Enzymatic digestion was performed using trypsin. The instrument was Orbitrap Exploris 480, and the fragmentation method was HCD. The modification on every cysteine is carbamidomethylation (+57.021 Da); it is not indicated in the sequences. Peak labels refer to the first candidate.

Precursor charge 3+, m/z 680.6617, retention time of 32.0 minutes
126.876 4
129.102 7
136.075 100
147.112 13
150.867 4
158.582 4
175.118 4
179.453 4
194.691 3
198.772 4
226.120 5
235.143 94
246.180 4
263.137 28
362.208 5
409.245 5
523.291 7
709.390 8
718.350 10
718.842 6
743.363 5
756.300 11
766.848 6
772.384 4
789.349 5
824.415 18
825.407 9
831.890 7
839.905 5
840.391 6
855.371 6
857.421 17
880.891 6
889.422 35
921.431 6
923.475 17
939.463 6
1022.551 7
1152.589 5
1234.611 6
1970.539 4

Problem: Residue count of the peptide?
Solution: A total of 17 residues.

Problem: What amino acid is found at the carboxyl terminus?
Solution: Lysine [K].

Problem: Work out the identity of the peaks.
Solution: imm Y = 136.075; a2 = 235.143; y15^2 = 889.422; b2 = 263.137; y7 = 824.415; y15-CH4SO^2 = 857.421; y8 = 923.475; y1 = 147.112; y12^2 = 718.350; y6 = 709.390; y1-H2O = 129.102; y9 = 1022.551; y4 = 523.291; y13-NH3^2 = 766.848; y14^2 = 839.905; b3 = 362.208; y3 = 409.245; y2 = 246.180

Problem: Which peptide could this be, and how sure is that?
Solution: YVVENHM(+15.99)EVVDSVNYVK
Match confidence: 99%